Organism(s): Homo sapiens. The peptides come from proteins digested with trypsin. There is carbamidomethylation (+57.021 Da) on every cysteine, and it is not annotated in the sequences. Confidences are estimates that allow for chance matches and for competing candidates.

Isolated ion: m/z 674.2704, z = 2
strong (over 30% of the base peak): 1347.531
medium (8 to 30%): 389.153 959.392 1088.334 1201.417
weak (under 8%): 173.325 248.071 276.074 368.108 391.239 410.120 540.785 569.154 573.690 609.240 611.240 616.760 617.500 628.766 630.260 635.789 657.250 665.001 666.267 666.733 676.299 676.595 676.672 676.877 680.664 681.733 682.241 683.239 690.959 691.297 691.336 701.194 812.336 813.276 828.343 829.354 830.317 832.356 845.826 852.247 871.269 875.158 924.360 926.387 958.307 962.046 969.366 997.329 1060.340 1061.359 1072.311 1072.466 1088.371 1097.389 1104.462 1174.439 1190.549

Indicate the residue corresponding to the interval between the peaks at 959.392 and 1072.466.
It works out to 113.074, which fits leucine or isoleucine (L/I) (residue mass 113.084).

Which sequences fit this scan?
DCIMHGY(ph)MLK
Assignment confidence: 0.99

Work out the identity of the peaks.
{"1347.53": "precursor", "959.39": "y7", "1088.33": "b8", "389.15": "b3", "1201.42": "b9", "657.25": "b5", "828.34": "y6", "691.30": "y5", "616.76": "y9^2", "1072.47": "y8", "391.24": "y3", "248.07": "a2"}

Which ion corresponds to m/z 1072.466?
At m/z 1072.466 the ion is y8, which denotes the last 8 residues (IMHGYMLK), charge 1+.

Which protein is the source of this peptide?
G protein-coupled receptor kinase 3 (GRK3, P35626), residues 558 to 567.

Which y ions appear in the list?
y3, y5, y6, y7, y8 and y9.

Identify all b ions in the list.
b3, b5, b8 and b9.